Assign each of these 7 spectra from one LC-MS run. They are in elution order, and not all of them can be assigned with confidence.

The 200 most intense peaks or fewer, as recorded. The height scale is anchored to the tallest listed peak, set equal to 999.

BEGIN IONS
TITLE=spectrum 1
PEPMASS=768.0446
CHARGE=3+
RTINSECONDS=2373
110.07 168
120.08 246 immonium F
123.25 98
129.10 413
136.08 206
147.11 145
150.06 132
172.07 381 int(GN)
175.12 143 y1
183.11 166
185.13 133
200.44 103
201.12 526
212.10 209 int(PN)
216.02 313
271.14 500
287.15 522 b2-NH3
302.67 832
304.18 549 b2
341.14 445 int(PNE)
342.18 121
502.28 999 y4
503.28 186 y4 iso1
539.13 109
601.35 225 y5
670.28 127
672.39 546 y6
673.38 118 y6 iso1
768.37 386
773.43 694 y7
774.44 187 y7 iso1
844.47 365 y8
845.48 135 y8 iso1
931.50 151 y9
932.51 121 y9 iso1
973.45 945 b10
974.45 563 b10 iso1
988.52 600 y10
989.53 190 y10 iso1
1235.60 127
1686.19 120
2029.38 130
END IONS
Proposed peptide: FRPGAGNGTDPNEGSATAVPVMR via the M+1 peak
Probability: 0.90
Cleavages seen: 10 of 22
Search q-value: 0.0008
Observed mass: 2301.112 Da (M+1 peak)
Order taken from the database: F1-R2, P3-D10, P11-E13, P20-M22

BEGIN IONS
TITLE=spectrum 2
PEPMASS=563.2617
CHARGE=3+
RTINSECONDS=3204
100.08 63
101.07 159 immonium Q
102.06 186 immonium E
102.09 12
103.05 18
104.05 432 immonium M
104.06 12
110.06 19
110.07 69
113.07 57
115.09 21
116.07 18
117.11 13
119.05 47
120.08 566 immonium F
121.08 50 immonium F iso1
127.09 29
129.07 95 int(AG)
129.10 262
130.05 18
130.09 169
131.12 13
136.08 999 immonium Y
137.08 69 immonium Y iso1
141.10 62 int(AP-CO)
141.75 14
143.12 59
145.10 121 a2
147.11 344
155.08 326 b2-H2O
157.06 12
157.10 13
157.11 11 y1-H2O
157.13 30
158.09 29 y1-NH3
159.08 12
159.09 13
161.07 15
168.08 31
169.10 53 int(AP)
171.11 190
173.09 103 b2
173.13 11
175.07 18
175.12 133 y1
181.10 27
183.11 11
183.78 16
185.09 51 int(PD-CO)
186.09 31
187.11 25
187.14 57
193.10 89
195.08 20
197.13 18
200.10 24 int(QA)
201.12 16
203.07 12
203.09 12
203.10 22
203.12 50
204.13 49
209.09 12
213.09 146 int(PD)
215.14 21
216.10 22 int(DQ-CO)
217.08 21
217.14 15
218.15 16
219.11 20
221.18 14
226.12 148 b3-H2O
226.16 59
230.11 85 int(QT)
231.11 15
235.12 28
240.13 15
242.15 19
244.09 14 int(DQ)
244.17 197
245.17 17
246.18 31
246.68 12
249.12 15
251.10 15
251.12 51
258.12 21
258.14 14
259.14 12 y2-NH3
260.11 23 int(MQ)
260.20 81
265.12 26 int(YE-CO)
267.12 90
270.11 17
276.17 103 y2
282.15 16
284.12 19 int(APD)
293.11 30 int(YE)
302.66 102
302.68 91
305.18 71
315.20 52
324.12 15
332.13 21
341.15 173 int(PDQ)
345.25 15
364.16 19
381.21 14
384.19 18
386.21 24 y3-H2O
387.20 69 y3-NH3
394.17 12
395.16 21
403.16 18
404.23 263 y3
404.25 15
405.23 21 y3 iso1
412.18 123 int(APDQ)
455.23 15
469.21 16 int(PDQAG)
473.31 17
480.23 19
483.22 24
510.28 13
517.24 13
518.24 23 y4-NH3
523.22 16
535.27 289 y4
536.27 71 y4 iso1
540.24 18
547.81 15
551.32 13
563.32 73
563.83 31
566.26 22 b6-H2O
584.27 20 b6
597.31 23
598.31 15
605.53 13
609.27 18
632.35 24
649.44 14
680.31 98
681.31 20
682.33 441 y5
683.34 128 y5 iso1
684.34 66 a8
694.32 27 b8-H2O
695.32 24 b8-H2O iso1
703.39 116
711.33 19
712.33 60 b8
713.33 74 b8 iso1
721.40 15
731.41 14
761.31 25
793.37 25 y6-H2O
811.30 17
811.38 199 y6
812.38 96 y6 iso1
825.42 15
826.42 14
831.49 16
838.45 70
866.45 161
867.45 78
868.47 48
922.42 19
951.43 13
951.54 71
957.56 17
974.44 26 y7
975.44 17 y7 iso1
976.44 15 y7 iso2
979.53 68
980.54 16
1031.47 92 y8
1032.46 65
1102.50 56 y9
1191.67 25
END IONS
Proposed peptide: ATAPDQAGYEFMQTR via the M+2 peak
Probability: 0.99
Cleavages seen: 10 of 14
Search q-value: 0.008
Observed mass: 1686.763 Da (M+2 peak)
Order taken from the database: A1-T2, A3-Q6

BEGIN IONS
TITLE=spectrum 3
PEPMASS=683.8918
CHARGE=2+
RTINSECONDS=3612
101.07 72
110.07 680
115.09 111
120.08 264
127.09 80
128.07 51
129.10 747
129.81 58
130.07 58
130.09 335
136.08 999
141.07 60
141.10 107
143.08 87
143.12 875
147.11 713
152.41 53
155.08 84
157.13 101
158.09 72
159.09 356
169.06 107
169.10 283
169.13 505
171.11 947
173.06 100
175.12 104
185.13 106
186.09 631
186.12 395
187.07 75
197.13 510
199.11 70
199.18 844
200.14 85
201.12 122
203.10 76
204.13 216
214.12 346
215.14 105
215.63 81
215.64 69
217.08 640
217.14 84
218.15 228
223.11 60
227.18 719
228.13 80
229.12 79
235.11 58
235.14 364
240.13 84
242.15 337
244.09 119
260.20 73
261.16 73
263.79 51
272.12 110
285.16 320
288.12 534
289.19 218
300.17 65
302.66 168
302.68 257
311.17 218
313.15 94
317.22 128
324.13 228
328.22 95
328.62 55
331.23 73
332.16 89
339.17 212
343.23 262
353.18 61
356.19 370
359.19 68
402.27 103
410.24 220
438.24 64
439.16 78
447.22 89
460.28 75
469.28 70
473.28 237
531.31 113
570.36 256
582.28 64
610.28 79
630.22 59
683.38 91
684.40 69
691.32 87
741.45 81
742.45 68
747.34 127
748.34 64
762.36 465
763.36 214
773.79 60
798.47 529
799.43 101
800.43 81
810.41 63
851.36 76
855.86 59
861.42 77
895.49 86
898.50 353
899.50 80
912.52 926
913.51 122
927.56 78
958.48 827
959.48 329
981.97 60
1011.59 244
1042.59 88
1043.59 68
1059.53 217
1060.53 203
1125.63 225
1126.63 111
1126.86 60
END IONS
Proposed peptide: no reliable match
Observed mass: 1365.769 Da

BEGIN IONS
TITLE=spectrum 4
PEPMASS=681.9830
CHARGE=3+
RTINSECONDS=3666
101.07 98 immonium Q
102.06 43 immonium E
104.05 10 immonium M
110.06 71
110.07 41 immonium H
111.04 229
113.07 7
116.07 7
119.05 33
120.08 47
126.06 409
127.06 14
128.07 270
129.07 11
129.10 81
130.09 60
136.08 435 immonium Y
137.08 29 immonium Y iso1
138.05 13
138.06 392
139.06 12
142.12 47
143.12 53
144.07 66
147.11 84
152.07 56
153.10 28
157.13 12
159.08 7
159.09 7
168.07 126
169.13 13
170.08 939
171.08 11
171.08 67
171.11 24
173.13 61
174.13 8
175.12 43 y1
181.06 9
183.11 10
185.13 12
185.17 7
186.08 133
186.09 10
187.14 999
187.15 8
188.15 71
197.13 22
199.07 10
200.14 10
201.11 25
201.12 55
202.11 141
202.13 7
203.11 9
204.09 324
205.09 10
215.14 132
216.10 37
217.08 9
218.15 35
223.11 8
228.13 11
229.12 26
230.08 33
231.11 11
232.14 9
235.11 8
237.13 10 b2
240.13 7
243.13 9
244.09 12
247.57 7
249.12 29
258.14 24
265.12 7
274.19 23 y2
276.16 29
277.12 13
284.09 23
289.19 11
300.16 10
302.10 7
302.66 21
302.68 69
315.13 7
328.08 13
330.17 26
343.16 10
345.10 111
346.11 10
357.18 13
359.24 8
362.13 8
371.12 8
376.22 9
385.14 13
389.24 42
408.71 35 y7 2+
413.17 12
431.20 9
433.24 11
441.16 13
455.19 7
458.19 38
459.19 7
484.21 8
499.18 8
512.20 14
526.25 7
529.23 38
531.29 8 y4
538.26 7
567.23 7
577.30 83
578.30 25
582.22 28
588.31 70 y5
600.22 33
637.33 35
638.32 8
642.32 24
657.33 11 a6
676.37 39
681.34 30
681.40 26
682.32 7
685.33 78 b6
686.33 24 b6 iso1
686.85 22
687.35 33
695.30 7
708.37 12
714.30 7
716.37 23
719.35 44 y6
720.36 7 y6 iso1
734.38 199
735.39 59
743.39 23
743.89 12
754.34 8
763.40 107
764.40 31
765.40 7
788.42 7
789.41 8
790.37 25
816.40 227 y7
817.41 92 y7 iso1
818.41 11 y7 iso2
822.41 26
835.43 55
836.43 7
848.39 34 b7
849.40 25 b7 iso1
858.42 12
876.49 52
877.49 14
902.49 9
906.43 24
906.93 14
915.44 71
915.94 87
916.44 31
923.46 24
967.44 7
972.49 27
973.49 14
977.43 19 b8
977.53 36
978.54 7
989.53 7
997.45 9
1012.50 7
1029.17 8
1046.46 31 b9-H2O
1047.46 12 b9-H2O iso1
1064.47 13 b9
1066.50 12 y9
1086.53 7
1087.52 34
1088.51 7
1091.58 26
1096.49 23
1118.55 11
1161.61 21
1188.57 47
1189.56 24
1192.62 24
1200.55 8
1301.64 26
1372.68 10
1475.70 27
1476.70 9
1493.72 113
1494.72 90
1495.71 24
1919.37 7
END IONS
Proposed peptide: VHGYDLYESYPMGQEVR via the M+1 peak
Probability: 0.90
Cleavages seen: 11 of 16
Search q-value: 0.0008
Observed mass: 2042.927 Da (M+1 peak)
Order taken from the database: V1-H2, G3-L6, Q14-E15

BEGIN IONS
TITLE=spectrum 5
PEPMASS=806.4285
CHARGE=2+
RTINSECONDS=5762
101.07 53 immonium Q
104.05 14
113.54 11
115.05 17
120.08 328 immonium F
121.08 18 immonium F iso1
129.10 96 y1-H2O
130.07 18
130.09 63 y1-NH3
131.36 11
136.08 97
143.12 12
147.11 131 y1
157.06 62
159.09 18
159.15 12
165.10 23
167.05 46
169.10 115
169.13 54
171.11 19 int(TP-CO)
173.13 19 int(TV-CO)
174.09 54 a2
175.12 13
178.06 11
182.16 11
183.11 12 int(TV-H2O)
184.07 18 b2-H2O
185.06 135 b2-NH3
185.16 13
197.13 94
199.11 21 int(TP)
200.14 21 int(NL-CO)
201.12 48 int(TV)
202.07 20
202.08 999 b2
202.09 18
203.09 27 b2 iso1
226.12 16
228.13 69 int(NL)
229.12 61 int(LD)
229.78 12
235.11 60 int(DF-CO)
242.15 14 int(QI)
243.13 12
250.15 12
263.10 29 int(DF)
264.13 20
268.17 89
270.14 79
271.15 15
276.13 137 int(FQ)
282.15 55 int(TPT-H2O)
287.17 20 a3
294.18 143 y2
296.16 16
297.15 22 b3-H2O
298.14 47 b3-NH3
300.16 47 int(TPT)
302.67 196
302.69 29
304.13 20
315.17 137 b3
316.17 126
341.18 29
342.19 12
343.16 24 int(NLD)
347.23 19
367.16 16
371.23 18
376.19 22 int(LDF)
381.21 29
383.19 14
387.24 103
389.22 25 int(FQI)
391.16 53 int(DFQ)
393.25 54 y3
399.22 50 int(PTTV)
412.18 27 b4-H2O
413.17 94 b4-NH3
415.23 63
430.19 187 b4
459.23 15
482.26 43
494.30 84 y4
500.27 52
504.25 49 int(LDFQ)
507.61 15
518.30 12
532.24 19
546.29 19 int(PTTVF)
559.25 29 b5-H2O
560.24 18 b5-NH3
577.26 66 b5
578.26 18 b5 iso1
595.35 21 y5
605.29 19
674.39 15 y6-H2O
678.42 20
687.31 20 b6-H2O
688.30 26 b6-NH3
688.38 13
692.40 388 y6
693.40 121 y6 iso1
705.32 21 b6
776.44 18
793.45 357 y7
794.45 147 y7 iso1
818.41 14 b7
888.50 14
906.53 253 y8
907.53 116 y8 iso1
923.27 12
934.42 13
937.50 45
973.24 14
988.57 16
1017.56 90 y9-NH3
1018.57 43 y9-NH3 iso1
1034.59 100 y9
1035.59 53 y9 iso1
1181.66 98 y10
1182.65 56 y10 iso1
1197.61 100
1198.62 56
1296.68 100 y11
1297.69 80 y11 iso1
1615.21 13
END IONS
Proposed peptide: SNLDFQITPTTVFK via the M+1 peak
Probability: 0.99
Cleavages seen: 12 of 13
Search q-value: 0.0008
Observed mass: 1610.842 Da (M+1 peak)
Order taken from the database: S1-N2

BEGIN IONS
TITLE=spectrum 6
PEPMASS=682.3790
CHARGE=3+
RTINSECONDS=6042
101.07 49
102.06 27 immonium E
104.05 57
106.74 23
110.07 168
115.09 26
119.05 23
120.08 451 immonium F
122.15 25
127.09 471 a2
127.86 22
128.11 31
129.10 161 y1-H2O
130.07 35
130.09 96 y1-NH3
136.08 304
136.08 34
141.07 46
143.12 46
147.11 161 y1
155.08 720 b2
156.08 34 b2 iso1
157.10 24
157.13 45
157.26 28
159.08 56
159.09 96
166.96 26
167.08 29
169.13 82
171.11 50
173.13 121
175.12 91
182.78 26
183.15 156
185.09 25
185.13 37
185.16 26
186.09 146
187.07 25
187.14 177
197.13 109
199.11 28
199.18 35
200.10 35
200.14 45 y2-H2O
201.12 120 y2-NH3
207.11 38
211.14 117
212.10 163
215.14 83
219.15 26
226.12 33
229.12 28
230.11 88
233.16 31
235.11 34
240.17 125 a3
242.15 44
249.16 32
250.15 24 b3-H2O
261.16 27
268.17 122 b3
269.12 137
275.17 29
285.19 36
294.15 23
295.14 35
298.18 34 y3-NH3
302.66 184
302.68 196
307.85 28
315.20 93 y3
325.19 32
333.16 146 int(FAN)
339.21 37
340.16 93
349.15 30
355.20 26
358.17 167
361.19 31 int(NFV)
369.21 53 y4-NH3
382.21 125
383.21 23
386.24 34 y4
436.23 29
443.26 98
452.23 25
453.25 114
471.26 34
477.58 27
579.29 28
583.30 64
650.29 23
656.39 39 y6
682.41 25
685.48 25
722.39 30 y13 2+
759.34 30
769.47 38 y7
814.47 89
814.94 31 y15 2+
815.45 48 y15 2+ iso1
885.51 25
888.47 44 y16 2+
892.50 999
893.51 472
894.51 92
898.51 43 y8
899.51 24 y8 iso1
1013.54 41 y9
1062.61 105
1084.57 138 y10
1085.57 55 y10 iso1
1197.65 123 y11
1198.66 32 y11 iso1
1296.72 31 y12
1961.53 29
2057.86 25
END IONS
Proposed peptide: GPIFANFVLADEINRAPAK via the M+2 peak
Probability: 0.99
Cleavages seen: 14 of 18
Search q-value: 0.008
Observed mass: 2044.115 Da (M+2 peak)
Order taken from the database: G1-P2, A5-N6, N14-R15, P17-A18

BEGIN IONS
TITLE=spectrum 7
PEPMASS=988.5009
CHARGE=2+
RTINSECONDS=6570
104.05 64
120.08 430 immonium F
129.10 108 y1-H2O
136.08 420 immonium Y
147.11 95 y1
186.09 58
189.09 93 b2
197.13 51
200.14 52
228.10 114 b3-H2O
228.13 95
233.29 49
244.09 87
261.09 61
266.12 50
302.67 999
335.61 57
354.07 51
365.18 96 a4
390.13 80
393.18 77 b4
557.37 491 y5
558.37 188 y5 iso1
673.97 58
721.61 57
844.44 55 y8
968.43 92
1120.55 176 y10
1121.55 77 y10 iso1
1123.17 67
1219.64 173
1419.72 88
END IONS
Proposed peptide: STGFYSLVEFDGDPTIVK via the M+1 peak
Probability: 0.90
Cleavages seen: 6 of 17
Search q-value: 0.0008
Observed mass: 1974.987 Da (M+1 peak)
Order taken from the database: S1-T2, G3-F4, Y5-V8, E9-F10, D11-D13, P14-V17

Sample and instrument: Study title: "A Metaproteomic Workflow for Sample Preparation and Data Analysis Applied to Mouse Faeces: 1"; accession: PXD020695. Proteins were cut into peptides with trypsin. The instrument in this experiment was Q Exactive HF; ions were fragmented by HCD.